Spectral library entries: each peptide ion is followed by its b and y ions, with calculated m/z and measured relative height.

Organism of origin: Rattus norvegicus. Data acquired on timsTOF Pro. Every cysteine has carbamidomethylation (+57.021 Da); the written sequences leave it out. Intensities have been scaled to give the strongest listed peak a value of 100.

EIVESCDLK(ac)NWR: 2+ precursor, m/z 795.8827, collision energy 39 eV
243.13 (100) <b2>
1033.49 (83) <y7>
758.43 (71) <y5>
1120.52 (69) <y8>
475.24 (56) <y3>
1416.65 (55) <b11>
342.20 (55) <b3>
645.35 (54) <y4>
471.24 (52) <b4>
361.20 (44) <y2>
833.33 (44) <b7>
558.28 (33) <b5>
1348.63 (32) <y10>
1249.56 (31) <y9>
718.31 (26) <b6>
1230.57 (26) <b10>
873.46 (23) <y6>
1116.52 (22) <b9>
946.42 (18) <b8>

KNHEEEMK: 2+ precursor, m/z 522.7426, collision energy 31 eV
638.29 (100) <b5>
767.33 (71) <b6>
802.34 (63) <y6>
243.15 (63) <b2>
380.20 (63) <b3>
665.28 (53) <y5>
278.15 (36) <y2>
916.38 (31) <y7>
898.37 (29) <b7>
509.25 (17) <b4>
536.24 (7) <y4>

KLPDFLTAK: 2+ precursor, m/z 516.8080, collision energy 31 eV
791.43 (100) <y7>
579.35 (41) <y5>
319.20 (30) <y3>
886.50 (23) <b8>
601.33 (23) <b5>
432.28 (15) <y4>
694.38 (13) <y6>
904.51 (7) <y8>

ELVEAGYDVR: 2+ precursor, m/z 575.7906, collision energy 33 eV
680.34 (100) <y6>
609.30 (83) <y5>
243.13 (70) <b2>
552.28 (56) <y4>
809.38 (47) <y7>
342.20 (44) <b3>
762.37 (42) <b7>
908.45 (41) <y8>
471.24 (27) <b4>
389.21 (22) <y3>

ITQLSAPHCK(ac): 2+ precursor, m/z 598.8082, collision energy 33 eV
741.33 (100) <y6>
583.27 (93) <y4>
854.42 (63) <y7>
654.30 (53) <y5>
349.15 (40) <y2>
343.20 (34) <b3>
456.28 (31) <b4>
215.14 (26) <b2>
982.48 (21) <y8>
543.31 (16) <b5>
614.35 (15) <b6>
486.21 (10) <y3>
848.46 (9) <b8>
1083.53 (4) <y9>

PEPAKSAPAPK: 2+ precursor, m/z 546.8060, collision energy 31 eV
244.17 (100) <y2>
523.29 (97) <b5>
681.36 (81) <b7>
769.46 (67) <y8>
483.29 (63) <y5>
395.19 (59) <b4>
412.26 (59) <y4>
698.42 (59) <y7>
570.32 (54) <y6>
866.51 (45) <y9>

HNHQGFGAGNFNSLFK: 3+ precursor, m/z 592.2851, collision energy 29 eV
389.67 (100) <b7(2+)>
510.72 (87) <b10(2+)>
361.16 (74) <b6(2+)>
407.27 (74) <y3>
641.28 (68) <b12(2+)>
608.34 (63) <y5>
814.87 (63) <b15(2+)>
259.12 (62) <b4(2+)>
819.39 (56) <y15(2+)>
693.84 (55) <y13(2+)>
425.19 (54) <b8(2+)>
287.63 (52) <b5(2+)>
453.70 (52) <b9(2+)>
517.23 (46) <b4>
574.25 (45) <b5>
926.47 (45) <y8>
741.34 (45) <b14(2+)>
601.30 (41) <y11(2+)>
584.26 (38) <b11(2+)>
494.30 (38) <y4>
527.77 (36) <y10(2+)>
721.32 (36) <b6>
1054.53 (36) <y10>
1201.60 (35) <y11>
755.41 (35) <y6>
294.18 (34) <y2>
869.45 (33) <y7>
684.80 (33) <b13(2+)>
1020.44 (32) <b10>
389.17 (27) <b3>
997.51 (26) <y9>
435.23 (25) <y7(2+)>
1258.62 (24) <y12>
778.34 (15) <b7>
849.38 (12) <b8>

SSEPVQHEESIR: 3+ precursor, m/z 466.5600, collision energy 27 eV
547.78 (100) <y9(2+)>
770.38 (87) <y6>
898.44 (64) <y7>
375.24 (62) <y3>
655.82 (59) <y11(2+)>
449.72 (49) <y7(2+)>
1094.56 (36) <y9>
633.32 (13) <y5>

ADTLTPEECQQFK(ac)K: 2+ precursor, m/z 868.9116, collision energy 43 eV
502.25 (100) <b5>
288.12 (84) <b3>
464.29 (79) <y3>
1235.57 (74) <y9>
401.20 (52) <b4>
880.43 (52) <y6>
317.22 (45) <y2>
1145.48 (38) <b10>
592.35 (35) <y4>
1009.48 (32) <y7>
1420.60 (28) <b12>
599.30 (27) <b6>
728.35 (27) <b7>
1336.62 (27) <y10>
1449.70 (21) <y11>
1017.42 (18) <b9>
1138.52 (15) <y8>
720.40 (6) <y5>
857.39 (5) <b8>